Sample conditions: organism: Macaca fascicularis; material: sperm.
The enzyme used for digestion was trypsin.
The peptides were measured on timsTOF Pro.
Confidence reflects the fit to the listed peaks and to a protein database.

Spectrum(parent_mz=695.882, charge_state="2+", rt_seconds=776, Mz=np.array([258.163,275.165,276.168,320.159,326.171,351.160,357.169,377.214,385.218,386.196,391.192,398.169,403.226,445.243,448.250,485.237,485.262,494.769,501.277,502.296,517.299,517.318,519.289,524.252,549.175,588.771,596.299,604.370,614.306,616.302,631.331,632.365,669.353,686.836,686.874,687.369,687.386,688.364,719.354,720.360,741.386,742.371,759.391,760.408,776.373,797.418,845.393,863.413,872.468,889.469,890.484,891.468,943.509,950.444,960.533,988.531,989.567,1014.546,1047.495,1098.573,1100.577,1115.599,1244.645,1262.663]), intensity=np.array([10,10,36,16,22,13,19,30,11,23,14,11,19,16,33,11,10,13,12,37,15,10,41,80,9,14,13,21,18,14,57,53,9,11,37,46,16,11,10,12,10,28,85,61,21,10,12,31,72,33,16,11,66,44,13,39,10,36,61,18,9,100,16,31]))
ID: KFTAAIQEVQQK 0.99
Bonds covered: 11 of 11
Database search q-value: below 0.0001
Observed mass: 1389.749 Da
Order not fixed by the main ion series: none
Interpreted peaks: b2-H2O 258.163 | y2 275.165 | b2 276.168 | int. FTA 320.159 | b3 377.214 | y3-H2O 385.218 | y3-NH3 386.196 | int. FTAA 391.192 | y3 403.226 | b8^2 445.243 | b4 448.250 | y4-NH3 485.262 | b9^2 494.769 | b5-H2O 501.277 | y4 502.296 | b5 519.289 | y5-NH3 614.306 | y5 631.331 | b6 632.365 | parent-H2O^2 686.874 | parent-NH3^2 687.369 | y6-H2O 741.386 | y6-NH3 742.371 | y6 759.391 | y7 872.468 | b8 889.469 | y8 943.509 | b9 988.531 | y9 1014.546 | b10-H2O 1098.573 | y10 1115.599 | b11 1244.645 | y11 1262.663